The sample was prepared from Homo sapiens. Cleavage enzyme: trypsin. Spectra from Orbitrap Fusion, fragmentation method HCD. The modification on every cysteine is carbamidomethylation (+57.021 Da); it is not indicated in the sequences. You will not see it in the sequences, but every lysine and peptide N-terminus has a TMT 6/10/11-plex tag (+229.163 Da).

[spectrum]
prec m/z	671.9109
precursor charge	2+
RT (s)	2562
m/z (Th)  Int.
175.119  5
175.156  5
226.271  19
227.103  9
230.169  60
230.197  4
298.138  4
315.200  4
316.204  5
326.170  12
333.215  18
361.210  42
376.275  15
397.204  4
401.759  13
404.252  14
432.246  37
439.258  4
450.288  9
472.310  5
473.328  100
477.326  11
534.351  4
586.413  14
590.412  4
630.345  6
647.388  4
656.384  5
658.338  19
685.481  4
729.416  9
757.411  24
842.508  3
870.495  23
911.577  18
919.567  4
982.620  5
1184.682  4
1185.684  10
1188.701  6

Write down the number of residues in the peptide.
The peptide has 8 residues.

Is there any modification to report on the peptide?
None to report.

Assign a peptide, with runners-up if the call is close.
MAPEVLPK (0.99)

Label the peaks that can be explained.
y1 +K 376.275 | y2 +P 473.328 | y3 +L 586.413 | y4 +V 685.481 | y6 +PE 911.577 | y7 +A 982.620 | b1 +M 361.210 | b2 +A 432.246 | b4 +PE 658.338 | b5 +V 757.411 | b6 +L 870.495 | a1 333.215 | a2 404.252 | a4 630.345 | a5 729.416 | int(PE) 227.103 | int(APE) 298.138 | int(PEV) 326.170 | int(APEV) 397.204 | int(PEVL) 439.258 | cleaved tag 230.169